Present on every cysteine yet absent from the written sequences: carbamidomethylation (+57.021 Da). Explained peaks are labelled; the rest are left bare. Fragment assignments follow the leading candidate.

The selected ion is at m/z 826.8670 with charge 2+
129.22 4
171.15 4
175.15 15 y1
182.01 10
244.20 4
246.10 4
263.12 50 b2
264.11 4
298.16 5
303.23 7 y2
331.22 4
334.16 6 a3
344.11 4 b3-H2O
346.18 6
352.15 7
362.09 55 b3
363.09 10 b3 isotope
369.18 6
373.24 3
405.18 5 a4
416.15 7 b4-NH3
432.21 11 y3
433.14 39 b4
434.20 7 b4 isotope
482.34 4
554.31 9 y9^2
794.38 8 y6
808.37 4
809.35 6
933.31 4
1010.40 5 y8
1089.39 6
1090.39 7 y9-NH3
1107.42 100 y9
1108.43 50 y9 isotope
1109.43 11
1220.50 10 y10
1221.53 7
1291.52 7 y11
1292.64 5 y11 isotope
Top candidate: DM[Oxidation]VAIPSESCDEKR
Certainty: 99%
PTMs: oxidation on M2
Formula: C65H109N19O27S2
Calculated mass: 1651.7182 Da
Precursor error: +0.8 ppm
Bond coverage: 9 of 13
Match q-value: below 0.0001
Protein: Uncharacterized protein YgeY (ygeY, P65809)
Protein's organism: Escherichia coli
Precursor neutral mass: 1651.719 Da

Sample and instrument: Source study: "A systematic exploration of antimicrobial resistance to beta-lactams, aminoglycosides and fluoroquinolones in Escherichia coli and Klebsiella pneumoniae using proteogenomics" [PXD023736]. The sample analysed here came from Escherichia coli. The sample: material: cell pellet; medium: Mueller-Hinton II broth; time: overnight culture. enzyme=trypsin. How were the spectra acquired? On Orbitrap Fusion Lumos, using HCD. Low-resolution MS/MS; allow 0.5 m/z on fragment masses.